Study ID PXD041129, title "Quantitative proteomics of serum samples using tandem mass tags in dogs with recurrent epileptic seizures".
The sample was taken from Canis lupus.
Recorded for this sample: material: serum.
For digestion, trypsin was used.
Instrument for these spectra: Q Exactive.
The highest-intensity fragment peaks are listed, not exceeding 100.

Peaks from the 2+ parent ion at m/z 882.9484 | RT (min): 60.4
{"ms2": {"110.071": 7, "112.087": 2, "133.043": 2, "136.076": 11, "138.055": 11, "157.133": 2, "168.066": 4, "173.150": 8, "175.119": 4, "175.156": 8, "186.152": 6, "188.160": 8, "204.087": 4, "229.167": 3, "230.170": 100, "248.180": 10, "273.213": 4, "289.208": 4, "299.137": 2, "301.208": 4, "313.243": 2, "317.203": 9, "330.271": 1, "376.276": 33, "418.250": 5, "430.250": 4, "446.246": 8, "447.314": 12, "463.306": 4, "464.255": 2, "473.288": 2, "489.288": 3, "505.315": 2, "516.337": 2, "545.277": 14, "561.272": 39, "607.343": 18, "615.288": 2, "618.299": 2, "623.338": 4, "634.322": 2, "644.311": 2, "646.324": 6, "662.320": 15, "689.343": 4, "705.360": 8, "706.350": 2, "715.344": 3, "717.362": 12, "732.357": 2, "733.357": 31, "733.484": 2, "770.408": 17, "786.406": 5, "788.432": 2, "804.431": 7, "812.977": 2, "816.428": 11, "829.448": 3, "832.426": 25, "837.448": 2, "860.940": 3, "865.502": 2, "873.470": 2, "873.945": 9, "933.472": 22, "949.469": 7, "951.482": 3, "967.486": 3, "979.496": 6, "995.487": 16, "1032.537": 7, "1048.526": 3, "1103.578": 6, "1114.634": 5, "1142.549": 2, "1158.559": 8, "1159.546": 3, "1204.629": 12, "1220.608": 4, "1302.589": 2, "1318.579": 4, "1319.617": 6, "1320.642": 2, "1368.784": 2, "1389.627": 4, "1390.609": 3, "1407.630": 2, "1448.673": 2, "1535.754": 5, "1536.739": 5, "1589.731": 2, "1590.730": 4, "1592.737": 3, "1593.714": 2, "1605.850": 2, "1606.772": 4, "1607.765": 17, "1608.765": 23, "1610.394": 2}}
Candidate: (tmt)-SEDTAVYYC(cam)AK(tmt) (prob. 0.99)
Mods: a TMT 6/10/11-plex tag on the N-terminus, carbamidomethylation on C9 and a TMT 6/10/11-plex tag on K11 | Error: +0.9 ppm | Explained intensity: 59% | Protein match: Ig-like domain-containing protein (A0A8I3PUA5) | Location: 88-98 | Measured neutral mass: 1763.882 Da | Order not shown by the fragments: none
Assigned peaks:
230.170  intact tag
561.272  b3
376.276  y1
733.357  b5
832.426  b6
933.472  y5
607.343  y3
770.408  y4
995.487  b7
662.320  b4
447.314  y2
1204.629  y8
136.076  immonium Y
873.945  prec-H2O++
317.203  b1
446.246  b2
1158.559  b8
705.360  a5
804.431  a6
1032.537  y6
1103.578  y7
418.250  a2
289.208  a1
1389.627  b10
1318.579  b9
715.344  b5-H2O
133.043  immonium C(cam)
644.311  b4-H2O
634.322  a4